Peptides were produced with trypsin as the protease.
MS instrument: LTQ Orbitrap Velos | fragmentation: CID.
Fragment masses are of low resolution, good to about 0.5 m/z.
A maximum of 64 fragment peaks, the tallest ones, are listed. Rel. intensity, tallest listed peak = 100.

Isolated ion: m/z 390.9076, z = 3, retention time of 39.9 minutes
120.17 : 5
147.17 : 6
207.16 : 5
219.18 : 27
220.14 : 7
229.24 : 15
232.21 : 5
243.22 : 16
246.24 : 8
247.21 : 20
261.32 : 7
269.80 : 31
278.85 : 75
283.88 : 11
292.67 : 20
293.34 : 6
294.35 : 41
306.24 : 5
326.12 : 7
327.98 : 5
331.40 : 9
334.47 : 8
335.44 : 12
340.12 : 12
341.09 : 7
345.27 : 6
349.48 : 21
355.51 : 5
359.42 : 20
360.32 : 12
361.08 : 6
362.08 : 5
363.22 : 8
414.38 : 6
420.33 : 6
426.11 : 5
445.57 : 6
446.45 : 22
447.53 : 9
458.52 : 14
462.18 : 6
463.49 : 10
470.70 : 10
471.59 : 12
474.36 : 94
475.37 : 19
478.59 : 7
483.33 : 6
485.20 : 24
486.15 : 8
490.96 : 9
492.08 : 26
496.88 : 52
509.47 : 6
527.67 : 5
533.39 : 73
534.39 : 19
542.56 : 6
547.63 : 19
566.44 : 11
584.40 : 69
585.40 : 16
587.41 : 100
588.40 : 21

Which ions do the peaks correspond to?
147.17 y1
229.24 y2-NH3
243.22 b5++
246.24 y2
283.88 b6-H2O++
292.67 b6++
294.35 y5++
349.48 b7++
359.42 y3
463.49 b9++
474.36 y4
475.37 y4 M+1
492.08 y9++
542.56 y10++
584.40 b6
585.40 b6 M+1
587.41 y5
588.40 y5 M+1

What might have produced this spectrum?
* STKAPVIDLVK | high, 99%

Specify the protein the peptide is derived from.
Large ribosomal subunit protein uL15 (RpL27A, P41092), residues 96 to 106.

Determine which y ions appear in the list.
y1, y2, y3, y4, y5, y9 and y10.

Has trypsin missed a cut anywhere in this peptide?
n = 1; after K3.